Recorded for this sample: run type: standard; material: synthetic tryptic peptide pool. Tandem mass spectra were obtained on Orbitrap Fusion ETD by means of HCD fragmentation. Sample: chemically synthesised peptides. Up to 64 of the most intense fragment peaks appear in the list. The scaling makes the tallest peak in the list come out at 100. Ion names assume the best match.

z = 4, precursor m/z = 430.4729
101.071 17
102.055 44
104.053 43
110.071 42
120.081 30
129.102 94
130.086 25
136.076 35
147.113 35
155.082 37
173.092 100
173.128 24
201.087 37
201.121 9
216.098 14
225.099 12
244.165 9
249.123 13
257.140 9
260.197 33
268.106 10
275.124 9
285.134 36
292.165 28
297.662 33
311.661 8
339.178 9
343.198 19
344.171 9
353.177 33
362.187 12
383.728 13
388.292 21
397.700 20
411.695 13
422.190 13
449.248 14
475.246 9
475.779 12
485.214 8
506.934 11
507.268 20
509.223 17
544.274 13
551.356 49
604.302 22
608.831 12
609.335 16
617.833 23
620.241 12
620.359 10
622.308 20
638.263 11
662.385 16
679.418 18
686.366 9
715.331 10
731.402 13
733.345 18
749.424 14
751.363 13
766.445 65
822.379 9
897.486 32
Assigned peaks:
101.07	immonium Q
102.06	immonium E
104.05	immonium M
110.07	immonium H
120.08	immonium F
129.10	y1-H2O
130.09	y1-NH3
136.08	immonium Y
147.11	y1
173.09	a2
173.13	int SI-CO
201.09	b2
201.12	int SI
216.10	int SQ
225.10	int HS
257.14	int FH-CO
260.20	y2
275.12	int HH
285.13	int FH
292.17	int YK
383.73	y6^2
388.29	y3
411.70	b7^2
422.19	int FHH
449.25	y7^2
475.25	int HHSI
485.21	b4
506.93	y12^3
509.22	int FHHS
551.36	y4
608.83	y10-H2O^2
609.34	y10-H2O^2+i
617.83	y10^2
662.39	y5-NH3
679.42	y5
686.37	y11^2
749.42	y6-NH3
766.45	y6
897.49	y7
First choice: AEFHHSIMSQYKLK (99%)
PTMs: none
Molecular formula: C78H119N21O21S
Monoisotopic mass: 1717.8610 Da
Matched intensity: 73%
Bonds covered: 10 of 13
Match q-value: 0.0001
Precursor neutral mass: 1717.862 Da